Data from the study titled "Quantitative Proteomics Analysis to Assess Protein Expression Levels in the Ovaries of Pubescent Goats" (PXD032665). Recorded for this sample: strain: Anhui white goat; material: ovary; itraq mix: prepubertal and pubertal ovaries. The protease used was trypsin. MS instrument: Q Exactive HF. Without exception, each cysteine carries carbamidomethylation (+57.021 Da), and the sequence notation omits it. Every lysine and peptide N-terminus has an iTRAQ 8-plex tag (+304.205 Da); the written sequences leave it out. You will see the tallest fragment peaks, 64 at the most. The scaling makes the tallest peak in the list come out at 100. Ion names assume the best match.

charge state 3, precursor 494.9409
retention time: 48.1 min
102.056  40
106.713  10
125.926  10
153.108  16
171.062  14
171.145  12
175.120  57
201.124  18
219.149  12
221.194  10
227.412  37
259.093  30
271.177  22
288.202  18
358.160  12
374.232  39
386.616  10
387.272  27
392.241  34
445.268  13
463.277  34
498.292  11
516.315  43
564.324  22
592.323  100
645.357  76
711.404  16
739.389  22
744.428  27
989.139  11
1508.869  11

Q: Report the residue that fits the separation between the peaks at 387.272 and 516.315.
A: The residue matching the gap of 129.043 is glutamate (E), residue mass 129.043.

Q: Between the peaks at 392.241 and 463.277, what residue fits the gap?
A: Gap of 71.036 observed, consistent with residue mass 71.037 for alanine (A).

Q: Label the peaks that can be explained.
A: 102.056 -> E immonium, 175.120 -> y1, 259.093 -> internal EE, 271.177 -> y2-17, 288.202 -> y2, 358.160 -> internal VEE, 387.272 -> y3, 392.241 -> b1, 445.268 -> b2-18, 463.277 -> b2, 516.315 -> y4, 564.324 -> a3, 592.323 -> b3, 645.357 -> y5, 739.389 -> b4, 744.428 -> y6

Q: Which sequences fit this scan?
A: SAEFVEEVIR
Probability: 99%

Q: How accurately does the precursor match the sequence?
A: With a calculated m/z of 494.9417, the error comes to -1.6 ppm.

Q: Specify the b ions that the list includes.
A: b1, b2, b3 and b4.